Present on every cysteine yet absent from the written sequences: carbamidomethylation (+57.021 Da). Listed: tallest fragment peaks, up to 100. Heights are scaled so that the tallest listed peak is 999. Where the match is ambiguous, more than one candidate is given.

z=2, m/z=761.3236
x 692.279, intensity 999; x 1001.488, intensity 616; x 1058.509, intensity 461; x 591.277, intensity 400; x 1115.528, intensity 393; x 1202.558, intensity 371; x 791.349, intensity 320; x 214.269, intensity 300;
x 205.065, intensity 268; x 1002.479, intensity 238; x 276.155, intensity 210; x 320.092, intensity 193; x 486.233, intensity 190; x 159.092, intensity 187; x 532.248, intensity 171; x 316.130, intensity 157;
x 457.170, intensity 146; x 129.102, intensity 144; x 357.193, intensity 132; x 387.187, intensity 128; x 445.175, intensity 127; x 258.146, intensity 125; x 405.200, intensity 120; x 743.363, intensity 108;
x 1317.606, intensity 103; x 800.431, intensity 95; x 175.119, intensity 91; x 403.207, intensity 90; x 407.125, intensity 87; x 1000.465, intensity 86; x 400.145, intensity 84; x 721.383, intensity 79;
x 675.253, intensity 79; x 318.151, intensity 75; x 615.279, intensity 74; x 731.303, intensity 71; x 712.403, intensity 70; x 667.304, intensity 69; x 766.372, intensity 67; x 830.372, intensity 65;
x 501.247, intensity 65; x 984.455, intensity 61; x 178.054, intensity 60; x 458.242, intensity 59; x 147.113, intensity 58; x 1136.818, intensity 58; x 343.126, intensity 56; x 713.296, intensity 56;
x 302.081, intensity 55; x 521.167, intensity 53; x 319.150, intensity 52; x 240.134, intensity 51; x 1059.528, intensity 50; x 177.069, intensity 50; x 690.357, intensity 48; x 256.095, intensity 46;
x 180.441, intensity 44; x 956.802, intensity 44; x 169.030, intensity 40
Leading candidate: M[+15.9949]GDSGGPLVCENNR - 99%
Mods: oxidation on M1
Calculated monoisotopic mass: 1520.6348 Da
Cleavages seen: 10 of 13
Source protein: chymotrypsin (ctrb.1, Q7SX97)
Location: 210-223
Precursor neutral mass: 1520.633 Da
Stretches of unproven order: M1-G2, P7-L8
Peak annotations:
175.119: y1
177.069: a2
205.065: b2
256.095: b3-CH4SO
302.081: b3-H2O
320.092: b3
343.126: b4-CH4SO
400.145: b5-CH4SO
403.207: y3
407.125: b4
457.170: b6-CH4SO
501.247: y8++
521.167: b6
532.248: y4
667.304: b8-CH4SO
675.253: y5-NH3
692.279: y5
713.296: b8-H2O
731.303: b8
766.372: b9-CH4SO
791.349: y6
830.372: b9
984.455: y8-NH3
1001.488: y8
1058.509: y9
1115.528: y10
1202.558: y11

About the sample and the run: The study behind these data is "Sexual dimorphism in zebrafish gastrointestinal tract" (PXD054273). Origin (species): Danio rerio. Experimental condition: material: gastrointestinal tract. The protein sample was treated with trypsin for digestion. Peptides were fragmented with HCD and the spectra were recorded on Q Exactive HF.